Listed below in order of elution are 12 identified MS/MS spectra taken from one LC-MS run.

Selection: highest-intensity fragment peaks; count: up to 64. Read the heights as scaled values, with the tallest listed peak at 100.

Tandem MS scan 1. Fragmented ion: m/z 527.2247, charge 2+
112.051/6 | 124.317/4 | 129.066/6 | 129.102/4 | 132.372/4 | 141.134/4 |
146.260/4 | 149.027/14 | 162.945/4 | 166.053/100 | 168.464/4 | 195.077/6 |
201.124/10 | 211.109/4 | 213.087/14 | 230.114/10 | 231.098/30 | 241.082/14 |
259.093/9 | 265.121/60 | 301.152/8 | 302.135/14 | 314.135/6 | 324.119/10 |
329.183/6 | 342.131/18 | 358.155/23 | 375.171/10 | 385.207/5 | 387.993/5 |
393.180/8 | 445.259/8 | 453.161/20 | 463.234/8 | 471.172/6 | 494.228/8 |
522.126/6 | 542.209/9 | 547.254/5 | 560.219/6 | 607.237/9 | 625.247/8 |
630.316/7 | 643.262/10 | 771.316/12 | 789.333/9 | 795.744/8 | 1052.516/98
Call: EETEATQVM(+15.99)
Certainty: firm
Cleavages seen: 5 of 8; Protein match: Testis-specific Y-encoded-like protein 4 (TSPYL4, Q9UJ04); Residues: 38-46; Order not shown by the fragments: T3-A5
Peak assignments: 166.053 (y1); 201.124 (y2-CH4SO); 230.114 (internal TQ); 231.098 (a2); 241.082 (b2-H2O); 259.093 (b2); 265.121 (y2); 301.152 (internal ATQ); 302.135 (internal TEA); 329.183 (y3-CH4SO); 342.131 (b3-H2O); 375.171 (y3-H2O); 393.180 (y3); 471.172 (b4-H2O); 494.228 (y4); 542.209 (b5-H2O); 547.254 (y5-H2O); 560.219 (b5); 643.262 (b6-H2O); 771.316 (b7-H2O); 789.333 (b7)

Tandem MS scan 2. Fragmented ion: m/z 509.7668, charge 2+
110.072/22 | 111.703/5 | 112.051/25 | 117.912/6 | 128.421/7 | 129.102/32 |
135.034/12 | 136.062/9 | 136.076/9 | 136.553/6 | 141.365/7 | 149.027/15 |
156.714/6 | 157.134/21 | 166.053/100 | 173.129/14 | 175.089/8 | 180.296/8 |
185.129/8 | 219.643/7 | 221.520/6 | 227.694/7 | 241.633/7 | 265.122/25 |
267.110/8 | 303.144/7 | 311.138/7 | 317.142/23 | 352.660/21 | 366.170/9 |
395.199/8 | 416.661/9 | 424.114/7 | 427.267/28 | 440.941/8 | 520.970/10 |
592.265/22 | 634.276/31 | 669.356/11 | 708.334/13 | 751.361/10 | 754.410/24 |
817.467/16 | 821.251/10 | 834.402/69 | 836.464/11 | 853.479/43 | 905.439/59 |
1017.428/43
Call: IAKNPETVM(+15.99)
Certainty: firm
Cleavages seen: 6 of 8; Protein match: Mitochondrial intermediate peptidase (MIPEP, Q99797); Residues: 310-318; Order not shown by the fragments: K3-N4, P5-E6
Peak assignments: 157.134 (a2); 166.053 (y1); 185.129 (b2); 265.122 (y2); 366.170 (y3); 427.267 (b4); 592.265 (y5); 754.410 (b7); 834.402 (y7); 853.479 (b8); 905.439 (y8)

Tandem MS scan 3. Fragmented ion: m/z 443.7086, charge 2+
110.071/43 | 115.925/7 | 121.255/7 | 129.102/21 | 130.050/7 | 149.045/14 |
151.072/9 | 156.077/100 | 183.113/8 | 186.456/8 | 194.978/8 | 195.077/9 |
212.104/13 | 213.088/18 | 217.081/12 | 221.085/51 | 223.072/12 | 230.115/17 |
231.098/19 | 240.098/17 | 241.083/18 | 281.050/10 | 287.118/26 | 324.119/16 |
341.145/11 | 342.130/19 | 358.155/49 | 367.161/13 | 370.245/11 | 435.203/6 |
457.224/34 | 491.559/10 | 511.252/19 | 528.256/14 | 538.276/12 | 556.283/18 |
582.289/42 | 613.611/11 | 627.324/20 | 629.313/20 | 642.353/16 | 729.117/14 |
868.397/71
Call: QETAVAMH
Certainty: firm
Cleavages seen: 6 of 7; Protein match: AT-rich interactive domain-containing protein 1A (ARID1A, O14497); Residues: 895-902; Order not shown by the fragments: Q1-E2
Peak assignments: 110.071 (immonium H); 156.077 (y1); 213.088 (internal ET-H2O); 230.115 (a2); 231.098 (internal ET); 240.098 (b2-H2O); 241.083 (b2-NH3); 287.118 (y2); 341.145 (b3-H2O); 342.130 (b3-NH3); 358.155 (y3); 457.224 (y4); 511.252 (b5-H2O); 528.256 (y5); 582.289 (b6-H2O); 629.313 (y6)

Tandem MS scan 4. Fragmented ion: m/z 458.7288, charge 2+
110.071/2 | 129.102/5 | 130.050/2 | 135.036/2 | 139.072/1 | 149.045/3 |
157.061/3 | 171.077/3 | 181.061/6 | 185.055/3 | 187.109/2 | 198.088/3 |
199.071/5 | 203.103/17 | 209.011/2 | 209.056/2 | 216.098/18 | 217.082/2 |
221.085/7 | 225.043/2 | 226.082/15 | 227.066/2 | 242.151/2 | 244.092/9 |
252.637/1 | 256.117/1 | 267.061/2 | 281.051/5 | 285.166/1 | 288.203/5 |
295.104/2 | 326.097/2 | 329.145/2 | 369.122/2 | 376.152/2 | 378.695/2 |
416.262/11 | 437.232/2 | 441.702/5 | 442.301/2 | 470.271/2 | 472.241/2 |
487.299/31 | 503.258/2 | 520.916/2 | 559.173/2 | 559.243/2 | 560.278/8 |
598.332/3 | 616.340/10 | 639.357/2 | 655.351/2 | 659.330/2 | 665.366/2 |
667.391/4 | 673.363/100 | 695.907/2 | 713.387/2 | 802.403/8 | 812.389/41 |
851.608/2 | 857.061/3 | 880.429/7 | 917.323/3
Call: NEGEAQRL
Certainty: firm
Cleavages seen: 6 of 7; Protein match: Ribosome-binding protein 1 (RRBP1, Q9P2E9); Residues: 663-670; Order not shown by the fragments: R7-L8
Peak assignments: 216.098 (a2); 226.082 (b2-H2O); 227.066 (b2-NH3); 244.092 (b2); 285.166 (internal QR); 288.203 (y2); 329.145 (internal EAQ); 416.262 (y3); 470.271 (y4-NH3); 487.299 (y4); 598.332 (y5-H2O); 616.340 (y5); 655.351 (y6-H2O); 673.363 (y6); 802.403 (y7)

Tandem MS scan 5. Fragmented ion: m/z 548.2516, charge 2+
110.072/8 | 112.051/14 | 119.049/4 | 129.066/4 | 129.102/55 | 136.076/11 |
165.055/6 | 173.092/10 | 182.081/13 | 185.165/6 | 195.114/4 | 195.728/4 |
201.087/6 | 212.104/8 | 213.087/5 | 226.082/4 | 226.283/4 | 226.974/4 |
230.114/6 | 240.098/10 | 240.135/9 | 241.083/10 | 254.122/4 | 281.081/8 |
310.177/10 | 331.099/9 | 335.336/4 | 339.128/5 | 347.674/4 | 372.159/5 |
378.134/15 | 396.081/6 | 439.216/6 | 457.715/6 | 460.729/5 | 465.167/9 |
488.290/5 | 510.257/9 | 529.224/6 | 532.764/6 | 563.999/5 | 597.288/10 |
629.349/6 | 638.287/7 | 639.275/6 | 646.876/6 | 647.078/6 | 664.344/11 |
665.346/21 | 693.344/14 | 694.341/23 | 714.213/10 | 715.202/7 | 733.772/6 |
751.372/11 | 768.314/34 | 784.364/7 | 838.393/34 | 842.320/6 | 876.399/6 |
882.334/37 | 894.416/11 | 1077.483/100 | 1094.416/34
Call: QESGPSAEKY
Certainty: firm
Cleavages seen: 7 of 9; Protein match: FUN14 domain-containing protein 2 (FUNDC2, Q9BWH2); Residues: 72-81; Order not shown by the fragments: Q1-E2, S3-G4
Peak assignments: 136.076 (immonium Y); 182.081 (y1); 230.114 (a2); 240.098 (b2-H2O); 241.083 (b2-NH3); 310.177 (y2); 347.674 (y6++); 439.216 (y3); 457.715 (b9++); 510.257 (y4); 597.288 (y5); 639.275 (b7-H2O); 694.341 (y6); 768.314 (b8-H2O); 838.393 (y8)

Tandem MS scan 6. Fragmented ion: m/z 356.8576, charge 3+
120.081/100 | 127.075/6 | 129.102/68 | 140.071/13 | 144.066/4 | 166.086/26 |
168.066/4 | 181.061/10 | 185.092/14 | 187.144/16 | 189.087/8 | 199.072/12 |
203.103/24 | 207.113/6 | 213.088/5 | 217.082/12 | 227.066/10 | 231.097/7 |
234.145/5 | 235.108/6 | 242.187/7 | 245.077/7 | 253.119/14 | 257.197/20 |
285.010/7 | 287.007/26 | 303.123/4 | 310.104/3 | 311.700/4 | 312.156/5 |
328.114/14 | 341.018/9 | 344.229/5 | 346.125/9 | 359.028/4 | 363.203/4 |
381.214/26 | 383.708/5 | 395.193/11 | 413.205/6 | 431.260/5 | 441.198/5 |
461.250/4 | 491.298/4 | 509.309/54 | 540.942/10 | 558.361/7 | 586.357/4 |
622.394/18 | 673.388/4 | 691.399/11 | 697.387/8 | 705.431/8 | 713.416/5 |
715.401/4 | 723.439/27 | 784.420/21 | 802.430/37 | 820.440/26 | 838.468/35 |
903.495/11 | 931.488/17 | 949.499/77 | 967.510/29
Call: TEDTIKKSF
Certainty: firm
Cleavages seen: 8 of 8; Protein match: RNA-binding protein 47 (RBM47, A0AV96); Residues: 258-266; Order not shown by the fragments: none
Peak assignments: 120.081 (immonium F); 166.086 (y1); 189.087 (internal DT-CO); 199.072 (internal DT-H2O); 203.103 (a2); 213.088 (b2-H2O); 217.082 (internal DT); 227.066 (internal ED-H2O); 231.097 (b2); 235.108 (y2-H2O); 242.187 (internal IK); 245.077 (internal ED); 253.119 (y2); 257.197 (internal KK); 311.700 (y5++); 328.114 (b3-H2O); 344.229 (internal KKS); 346.125 (b3); 363.203 (y3-H2O); 381.214 (y3); 491.298 (y4-H2O); 509.309 (y4); 622.394 (y5); 705.431 (y6-H2O); 723.439 (y6); 838.468 (y7); 949.499 (y8-H2O); 967.510 (y8)

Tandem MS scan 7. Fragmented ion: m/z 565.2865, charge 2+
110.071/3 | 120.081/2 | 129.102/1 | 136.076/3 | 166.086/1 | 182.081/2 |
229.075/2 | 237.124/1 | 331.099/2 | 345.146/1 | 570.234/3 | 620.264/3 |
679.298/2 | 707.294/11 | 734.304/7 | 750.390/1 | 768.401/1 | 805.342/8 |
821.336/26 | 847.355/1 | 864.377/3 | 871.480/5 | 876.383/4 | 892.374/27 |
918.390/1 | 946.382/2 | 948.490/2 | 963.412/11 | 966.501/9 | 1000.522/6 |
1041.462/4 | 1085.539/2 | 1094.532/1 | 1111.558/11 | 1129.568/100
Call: EERRITYY
Certainty: good
Cleavages seen: 4 of 7; Protein match: Eukaryotic translation initiation factor 3 subunit A (EIF3A, Q14152); Residues: 800-807; Order not shown by the fragments: R3-T6
Peak assignments: 136.076 (immonium Y); 182.081 (y1); 345.146 (y2); 768.401 (b6-NH3); 871.480 (y6); 948.490 (b7); 1000.522 (y7); 1129.568 (prec)

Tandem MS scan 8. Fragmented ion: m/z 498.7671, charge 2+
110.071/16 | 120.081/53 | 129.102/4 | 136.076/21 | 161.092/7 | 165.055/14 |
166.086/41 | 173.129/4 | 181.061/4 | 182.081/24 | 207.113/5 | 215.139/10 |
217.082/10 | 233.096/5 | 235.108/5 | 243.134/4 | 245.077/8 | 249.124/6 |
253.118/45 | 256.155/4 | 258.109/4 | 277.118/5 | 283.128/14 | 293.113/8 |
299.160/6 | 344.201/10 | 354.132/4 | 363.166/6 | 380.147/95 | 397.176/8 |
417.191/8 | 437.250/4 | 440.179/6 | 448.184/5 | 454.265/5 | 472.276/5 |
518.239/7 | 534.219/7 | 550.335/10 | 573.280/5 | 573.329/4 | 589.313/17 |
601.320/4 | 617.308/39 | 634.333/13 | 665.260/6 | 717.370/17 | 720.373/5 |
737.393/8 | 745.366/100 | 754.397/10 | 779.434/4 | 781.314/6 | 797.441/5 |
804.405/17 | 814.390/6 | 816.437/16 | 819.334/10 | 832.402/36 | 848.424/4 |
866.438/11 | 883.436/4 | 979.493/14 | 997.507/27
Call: LEKEITTY
Certainty: good
Cleavages seen: 4 of 7; Protein match: Keratin, type I cytoskeletal 23 (KRT23, Q9C075); Residues: 364-371; Order not shown by the fragments: K3-T6
Peak assignments: 136.076 (immonium Y); 182.081 (y1); 215.139 (a2); 243.134 (b2); 283.128 (y2); 754.397 (y6); 797.441 (b7-H2O); 883.436 (y7)
Apparently also in the isolation window: MERTVQSF, charge 2, m/z 499.24; its peaks: 166.086 (y1); 253.118 (y2); 417.191 (b3); 518.239 (b4); 617.308 (b5); 737.393 (y6); 745.366 (b6); 832.402 (b7); 866.438 (y7)

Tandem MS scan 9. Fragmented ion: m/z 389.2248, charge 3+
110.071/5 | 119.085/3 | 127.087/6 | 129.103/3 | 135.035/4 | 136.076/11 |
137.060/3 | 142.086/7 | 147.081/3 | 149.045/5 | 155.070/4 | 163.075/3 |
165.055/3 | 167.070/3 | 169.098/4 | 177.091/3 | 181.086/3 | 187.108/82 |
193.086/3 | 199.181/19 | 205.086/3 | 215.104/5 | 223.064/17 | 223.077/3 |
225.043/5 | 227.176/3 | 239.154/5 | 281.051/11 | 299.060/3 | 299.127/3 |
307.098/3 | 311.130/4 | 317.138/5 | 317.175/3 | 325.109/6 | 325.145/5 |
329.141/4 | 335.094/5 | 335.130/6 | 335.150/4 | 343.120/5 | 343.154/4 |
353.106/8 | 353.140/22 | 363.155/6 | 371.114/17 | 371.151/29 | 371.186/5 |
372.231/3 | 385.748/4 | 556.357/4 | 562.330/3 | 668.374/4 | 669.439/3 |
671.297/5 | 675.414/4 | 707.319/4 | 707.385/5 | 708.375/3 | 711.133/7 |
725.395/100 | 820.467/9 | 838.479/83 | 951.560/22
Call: DVILGTRKTY
Certainty: good
Cleavages seen: 4 of 9; Protein match: GPI-anchor transamidase component PIGT (PIGT, Q969N2); Residues: 306-315; Order not shown by the fragments: D1-V2, T6-Y10
Peak assignments: 136.076 (immonium Y); 187.108 (a2); 199.181 (internal IL-CO); 215.104 (b2); 227.176 (internal IL); 668.374 (y5); 707.385 (y6-H2O); 708.375 (y6-NH3); 725.395 (y6); 820.467 (y7-H2O); 838.479 (y7); 951.560 (y8)

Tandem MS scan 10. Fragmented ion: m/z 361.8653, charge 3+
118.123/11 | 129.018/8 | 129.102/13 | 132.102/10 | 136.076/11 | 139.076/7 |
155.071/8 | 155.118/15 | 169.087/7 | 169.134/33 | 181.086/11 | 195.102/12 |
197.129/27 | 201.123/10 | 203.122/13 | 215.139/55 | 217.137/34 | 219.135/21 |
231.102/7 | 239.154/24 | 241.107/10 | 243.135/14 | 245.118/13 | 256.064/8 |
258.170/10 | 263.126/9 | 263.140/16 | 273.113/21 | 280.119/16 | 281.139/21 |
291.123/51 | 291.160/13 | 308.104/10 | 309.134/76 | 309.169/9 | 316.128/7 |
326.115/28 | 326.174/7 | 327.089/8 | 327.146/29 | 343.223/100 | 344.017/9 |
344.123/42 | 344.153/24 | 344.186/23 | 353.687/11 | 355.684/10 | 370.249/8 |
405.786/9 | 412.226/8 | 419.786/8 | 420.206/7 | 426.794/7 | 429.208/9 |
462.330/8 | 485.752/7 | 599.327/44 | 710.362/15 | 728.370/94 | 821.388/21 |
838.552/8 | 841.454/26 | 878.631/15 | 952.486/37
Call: LELESRHSL
Certainty: firm
Cleavages seen: 6 of 8; Protein match: Axin-2 (AXIN2, Q9Y2T1); Residues: 383-391; Order not shown by the fragments: S5-H7
Peak assignments: 132.102 (y1); 201.123 (y2-H2O); 215.139 (a2); 219.135 (y2); 243.135 (b2); 291.160 (y5-H2O++); 355.684 (y6-H2O++); 412.226 (y7-H2O++); 485.752 (y8++); 599.327 (y5); 710.362 (y6-H2O); 728.370 (y6); 841.454 (y7); 952.486 (b8)

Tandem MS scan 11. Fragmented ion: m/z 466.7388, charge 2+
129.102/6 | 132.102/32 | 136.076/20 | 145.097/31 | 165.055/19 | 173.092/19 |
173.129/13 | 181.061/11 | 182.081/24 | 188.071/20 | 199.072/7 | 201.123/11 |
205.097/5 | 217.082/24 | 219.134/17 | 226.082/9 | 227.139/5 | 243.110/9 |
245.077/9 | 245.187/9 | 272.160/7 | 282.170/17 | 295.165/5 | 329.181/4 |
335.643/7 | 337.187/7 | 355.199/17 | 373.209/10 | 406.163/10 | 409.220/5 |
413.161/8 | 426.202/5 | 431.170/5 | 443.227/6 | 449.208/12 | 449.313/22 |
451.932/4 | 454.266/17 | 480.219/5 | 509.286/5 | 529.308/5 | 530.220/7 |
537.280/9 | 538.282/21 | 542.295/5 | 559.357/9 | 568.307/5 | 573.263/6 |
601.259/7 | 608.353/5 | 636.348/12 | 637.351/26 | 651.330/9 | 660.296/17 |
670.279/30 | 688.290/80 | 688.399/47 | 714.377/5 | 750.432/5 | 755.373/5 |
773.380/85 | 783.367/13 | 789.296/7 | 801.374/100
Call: DEERASLL
Certainty: firm
Cleavages seen: 7 of 7; Protein match: Protein LYRIC (MTDH, Q86UE4); Residues: 406-413; Order not shown by the fragments: none
Peak assignments: 132.102 (y1); 217.082 (a2); 245.077 (b2); 245.187 (y2); 272.160 (internal ASL); 335.643 (b6-H2O++); 409.220 (y7++); 530.220 (b4); 559.357 (y5); 573.263 (a5); 601.259 (b5); 660.296 (a6); 670.279 (b6-H2O); 688.290 (b6); 688.399 (y6); 773.380 (a7); 783.367 (b7-H2O); 801.374 (b7)

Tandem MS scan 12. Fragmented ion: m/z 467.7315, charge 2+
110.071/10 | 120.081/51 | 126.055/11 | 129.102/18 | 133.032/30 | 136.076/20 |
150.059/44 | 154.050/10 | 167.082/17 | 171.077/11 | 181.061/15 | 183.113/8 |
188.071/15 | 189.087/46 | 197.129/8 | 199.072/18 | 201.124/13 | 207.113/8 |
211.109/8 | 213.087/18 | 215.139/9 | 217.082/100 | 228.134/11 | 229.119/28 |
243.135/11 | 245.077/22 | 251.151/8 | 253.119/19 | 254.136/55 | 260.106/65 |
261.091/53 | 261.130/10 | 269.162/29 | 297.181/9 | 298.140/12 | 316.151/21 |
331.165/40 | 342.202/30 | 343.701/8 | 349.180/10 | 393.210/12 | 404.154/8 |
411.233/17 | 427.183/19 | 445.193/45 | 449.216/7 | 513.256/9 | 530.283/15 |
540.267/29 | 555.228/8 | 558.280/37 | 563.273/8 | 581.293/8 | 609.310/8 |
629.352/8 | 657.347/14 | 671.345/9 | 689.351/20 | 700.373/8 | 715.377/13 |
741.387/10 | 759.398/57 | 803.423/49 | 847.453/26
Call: SEVELVQM
Certainty: firm
Cleavages seen: 6 of 7; Protein match: Creatine kinase B-type (CKB, P12277); Residues: 345-352; Order not shown by the fragments: S1-E2
Peak assignments: 150.059 (y1); 189.087 (a2); 199.072 (b2-H2O); 217.082 (b2); 260.106 (y2-H2O); 261.091 (y2-NH3); 298.140 (b3-H2O); 316.151 (b3); 342.202 (internal VEL); 427.183 (b4-H2O); 445.193 (b4); 530.283 (a5); 540.267 (b5-H2O); 558.280 (b5); 629.352 (a6); 657.347 (b6); 700.373 (y6-H2O)

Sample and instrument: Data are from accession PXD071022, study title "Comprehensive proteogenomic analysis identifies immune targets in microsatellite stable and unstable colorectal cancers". Sample from Homo sapiens. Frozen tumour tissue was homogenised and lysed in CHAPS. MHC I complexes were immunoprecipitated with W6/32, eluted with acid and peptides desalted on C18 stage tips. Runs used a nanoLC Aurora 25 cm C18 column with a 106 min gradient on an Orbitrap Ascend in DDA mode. Conditions of this sample: material: primary tumor tissue (large intestine); clinical group: colorectal adenocarcinoma; extract: HLA class I peptides (W6/32 immunoprecipitation). Was there a digestion step? No, the peptides were measured without protease treatment. Measured on Orbitrap Ascend.